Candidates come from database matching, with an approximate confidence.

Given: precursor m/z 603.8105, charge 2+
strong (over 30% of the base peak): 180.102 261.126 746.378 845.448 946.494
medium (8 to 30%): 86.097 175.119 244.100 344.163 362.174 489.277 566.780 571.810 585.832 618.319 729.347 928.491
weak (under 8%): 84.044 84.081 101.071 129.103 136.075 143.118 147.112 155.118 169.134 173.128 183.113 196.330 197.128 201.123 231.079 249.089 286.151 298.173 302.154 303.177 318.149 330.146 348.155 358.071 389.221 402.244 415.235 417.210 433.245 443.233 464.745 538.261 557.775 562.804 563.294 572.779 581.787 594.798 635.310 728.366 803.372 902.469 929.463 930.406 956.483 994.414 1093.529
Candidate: LM(ox)TVQESVQR
Confidence: 99%
Mods: oxidation on M2
Error: -0.8 ppm
Explained intensity: 72%
Bond coverage: 9 of 9
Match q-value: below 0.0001
Protein's organism: Sordaria macrospora
Precursor neutral mass: 1205.606 Da
Order taken from the database: none
Identified fragments: y8 946.494, y6 746.378, y7 845.448, b2 261.126, y5 618.319, imm L/I 86.097, y4 489.277, b3 362.174, b3-H2O 344.163, p-CH4SO++ 571.810, y1 175.119, y6-NH3 729.347, y8-H2O 928.491, b2-CH4SO 197.128, y2 303.177, internal M(ox)T 249.089, b4-H2O 443.233, y8-NH3 929.463, b3-CH4SO 298.173, y3 402.244, y6-H2O 728.366, internal TV-CO 173.128, imm E-H2O 84.044, y9-H2O++ 538.261, y2-NH3 286.151, internal M(ox)TV-H2O 330.146, internal TV-H2O 183.113, y9 1093.529, y8-H2O++ 464.745, internal M(ox)TV 348.155, imm Q 101.071, internal TV 201.123, internal M(ox)T-H2O 231.079

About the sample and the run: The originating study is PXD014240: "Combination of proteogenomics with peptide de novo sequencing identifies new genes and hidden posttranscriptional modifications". Organism(s): Sordaria macrospora. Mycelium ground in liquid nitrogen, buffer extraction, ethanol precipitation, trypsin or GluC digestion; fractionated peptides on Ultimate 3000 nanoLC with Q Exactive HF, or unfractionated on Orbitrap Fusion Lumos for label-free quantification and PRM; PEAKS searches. Experimental condition: strain: R19027 (wild type); genotype: wild type; genome: PRJNA391581; material: mycelium; time: 7 days; medium: BMM liquid medium; method: trypsin digestion, pH 8. Enzyme used for proteolysis: trypsin.